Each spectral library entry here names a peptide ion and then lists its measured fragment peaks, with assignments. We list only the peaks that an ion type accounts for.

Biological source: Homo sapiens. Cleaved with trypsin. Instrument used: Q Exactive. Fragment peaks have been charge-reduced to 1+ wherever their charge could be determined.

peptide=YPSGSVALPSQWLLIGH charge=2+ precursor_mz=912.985
moz:156.076; ab:297; annotation:y(1)
moz:159.091; ab:122; annotation:Imm-W
moz:195.087; ab:37; annotation:y(2)-H2O
moz:213.098; ab:410; annotation:y(2)
moz:233.128; ab:111; annotation:a(2)
moz:261.125; ab:60; annotation:b(2)
moz:313.150; ab:128; annotation:internal-PSQ
moz:326.182; ab:194; annotation:y(3)
moz:329.144; ab:136; annotation:internal-PSGS
moz:348.151; ab:45; annotation:b(3)
moz:439.265; ab:172; annotation:y(4)
moz:499.246; ab:185; annotation:internal-PSGSVA
moz:552.346; ab:82; annotation:y(5)
moz:563.284; ab:88; annotation:a(6)
moz:573.266; ab:80; annotation:b(6)-H2O
moz:591.280; ab:44; annotation:b(6)
moz:662.309; ab:143; annotation:b(7)
moz:725.394; ab:281; annotation:internal-PSQWLL
moz:738.426; ab:40; annotation:y(6)
moz:747.399; ab:107; annotation:a(8)
moz:757.380; ab:110; annotation:b(8)-H2O
moz:775.394; ab:279; annotation:b(8)
moz:1050.573; ab:999; annotation:y(9)
moz:1087.541; ab:194; annotation:b(11)
moz:1163.652; ab:175; annotation:y(10)
moz:1234.678; ab:166; annotation:y(11)
moz:1333.753; ab:71; annotation:y(12)
moz:1564.859; ab:129; annotation:y(15)
Confidence in the match: 0.99